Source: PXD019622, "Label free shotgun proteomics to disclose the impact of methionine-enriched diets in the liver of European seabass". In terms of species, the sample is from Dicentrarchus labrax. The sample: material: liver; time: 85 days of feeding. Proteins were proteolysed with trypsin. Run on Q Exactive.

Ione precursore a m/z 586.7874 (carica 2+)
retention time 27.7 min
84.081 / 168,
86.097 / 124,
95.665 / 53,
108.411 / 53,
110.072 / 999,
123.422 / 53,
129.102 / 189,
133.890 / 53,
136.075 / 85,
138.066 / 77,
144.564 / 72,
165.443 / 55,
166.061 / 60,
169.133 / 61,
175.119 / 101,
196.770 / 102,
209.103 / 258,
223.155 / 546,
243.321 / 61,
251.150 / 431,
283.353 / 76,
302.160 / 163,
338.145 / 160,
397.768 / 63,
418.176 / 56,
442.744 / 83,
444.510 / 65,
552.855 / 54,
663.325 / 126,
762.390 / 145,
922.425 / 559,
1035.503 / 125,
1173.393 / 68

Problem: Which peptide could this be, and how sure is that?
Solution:
1. HLC[+57.0215]VC[+57.0215]QLSR | 99%

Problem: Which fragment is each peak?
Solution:
y1: 175.119
y5: 663.325
y6: 762.390
y7: 922.425
y8: 1035.503
b2: 251.150
a2: 223.155
immonium L/I: 86.097
immonium H: 110.072

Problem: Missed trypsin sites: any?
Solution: Missed sites: 0.